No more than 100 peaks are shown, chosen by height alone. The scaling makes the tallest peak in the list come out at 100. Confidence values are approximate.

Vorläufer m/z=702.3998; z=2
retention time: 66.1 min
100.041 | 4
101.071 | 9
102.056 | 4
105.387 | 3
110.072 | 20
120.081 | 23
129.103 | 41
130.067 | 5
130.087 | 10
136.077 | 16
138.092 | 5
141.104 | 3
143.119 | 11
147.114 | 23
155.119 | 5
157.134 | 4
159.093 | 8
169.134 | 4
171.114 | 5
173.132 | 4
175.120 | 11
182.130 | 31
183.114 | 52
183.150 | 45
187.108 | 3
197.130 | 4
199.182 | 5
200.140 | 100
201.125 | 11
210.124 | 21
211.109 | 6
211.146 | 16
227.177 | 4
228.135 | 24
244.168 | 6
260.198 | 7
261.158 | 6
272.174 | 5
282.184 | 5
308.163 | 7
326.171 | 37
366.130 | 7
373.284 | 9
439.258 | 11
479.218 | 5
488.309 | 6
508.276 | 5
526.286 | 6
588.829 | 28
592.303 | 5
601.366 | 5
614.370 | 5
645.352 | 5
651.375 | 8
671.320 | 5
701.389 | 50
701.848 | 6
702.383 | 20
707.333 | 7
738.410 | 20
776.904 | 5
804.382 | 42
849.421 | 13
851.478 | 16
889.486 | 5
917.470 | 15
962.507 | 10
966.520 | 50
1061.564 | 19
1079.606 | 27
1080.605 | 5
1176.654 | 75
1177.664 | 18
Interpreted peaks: y1 +K 147.114, y2 +I 260.198, y3 +I 373.284, y4 +D 488.309, y5 +Y 651.375, y6 +S 738.410, y8 +DL 966.520, y9 +L 1079.606, y10 +P 1176.654, y10++ 588.829, b2 +QV 228.135, y1-H2O 129.103, y1-NH3 130.087, b2-H2O 210.124, b2-NH3 211.109, b3-NH3 308.163, a1 101.071, a2 200.140, int(VP-CO) 169.134, int(LS-H2O) 183.114, int(PL-CO) 183.150, int(VP) 197.130, int(II-CO) 199.182, int(LS) 201.125, int(PL) 211.146, int(II) 227.177, int(PLD) 326.171, int(SYD) 366.130, int(PLDL) 439.258, int(DLSY) 479.218, immonium Y 136.077, y9 13C 1080.605, y10 13C 1177.664
Candidates:
* QVPLDLSYDIIK | 99%
Elemental formula: C65H106N14O20
Calculated mass: 1402.7708 Da
Precursor mass error: +10.2 ppm
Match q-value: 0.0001
Protein match: Probable alcohol acetyltransferase (IMO32, P53219)
Position in protein: 50-61
Precursor neutral mass: 1402.785 Da
Residues whose order the peaks leave open: Q1-V2, D5-L6

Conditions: The sample analysed here came from Saccharomyces cerevisiae. Recorded for this sample: material: mitochondria; genotype: fmp40 deletion; method: Orbitrap Exploris 480, DDA positive mode. Proteins were digested with trypsin. MS2 fragmentation method: HCD.